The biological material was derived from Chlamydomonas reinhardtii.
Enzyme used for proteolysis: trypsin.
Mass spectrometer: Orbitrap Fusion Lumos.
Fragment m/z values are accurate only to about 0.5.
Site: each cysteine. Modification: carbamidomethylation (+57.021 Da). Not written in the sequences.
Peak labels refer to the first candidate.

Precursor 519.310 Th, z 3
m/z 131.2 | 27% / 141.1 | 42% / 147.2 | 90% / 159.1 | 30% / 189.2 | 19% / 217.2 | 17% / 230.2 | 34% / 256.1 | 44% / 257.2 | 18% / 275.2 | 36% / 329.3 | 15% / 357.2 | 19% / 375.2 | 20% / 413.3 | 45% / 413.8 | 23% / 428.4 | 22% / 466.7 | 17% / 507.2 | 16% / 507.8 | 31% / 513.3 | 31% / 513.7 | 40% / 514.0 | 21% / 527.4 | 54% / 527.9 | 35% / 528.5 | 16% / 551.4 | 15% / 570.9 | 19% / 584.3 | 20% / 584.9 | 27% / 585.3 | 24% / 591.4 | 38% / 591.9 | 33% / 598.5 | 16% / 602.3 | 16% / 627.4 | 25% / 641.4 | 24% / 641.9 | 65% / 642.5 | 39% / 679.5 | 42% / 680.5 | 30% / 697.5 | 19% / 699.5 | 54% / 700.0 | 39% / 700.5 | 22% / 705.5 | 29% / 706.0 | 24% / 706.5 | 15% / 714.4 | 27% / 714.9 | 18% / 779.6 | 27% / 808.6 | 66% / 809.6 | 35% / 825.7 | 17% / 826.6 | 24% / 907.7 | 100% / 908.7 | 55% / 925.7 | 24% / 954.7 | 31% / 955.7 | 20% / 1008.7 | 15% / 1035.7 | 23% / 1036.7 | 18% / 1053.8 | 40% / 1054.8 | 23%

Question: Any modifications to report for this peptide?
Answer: No, nothing to report.

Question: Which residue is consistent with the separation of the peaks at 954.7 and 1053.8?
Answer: Here the gap is 99.1, a match for valine (V) with its residue mass of 99.1.

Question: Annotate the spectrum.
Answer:
- y(1), 147.2
- y(2), 275.2
- y(5), 598.5
- y(7), 825.7
- y(7)++, 413.3
- y(8), 954.7
- y(9), 1053.8
- y(9)++, 527.4
- y(10)++, 591.4
- y(12)++, 699.5
- b(2), 159.1
- b(4), 375.2
- b(6), 602.3
- b(11)++, 584.9
- b(12)++, 641.4
- b(13)++, 705.5
- b(2)-H2O, 141.1
- b(3)-H2O, 256.1
- b(6)-H2O, 584.3
- a(2), 131.2
- b(4)-H2O or b(7)-H2O++, 357.2
- y(11)+++ or b(12)+++, 428.4
- precursor-H2O+++, 513.7
- y(8) isotope, 955.7
- y(9) isotope, 1054.8

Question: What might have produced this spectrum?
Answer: GTDTKVEARPLIKK
How sure: 99%

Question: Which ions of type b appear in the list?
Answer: b2, b4, b6, b11, b12 and b13.

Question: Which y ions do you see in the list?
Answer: y1, y2, y5, y7, y8, y9, y10 and y12.

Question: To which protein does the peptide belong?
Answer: Small ribosomal subunit protein uS2c (rps2-1, O47027), residues 346 to 359 (shared; other genes: 1).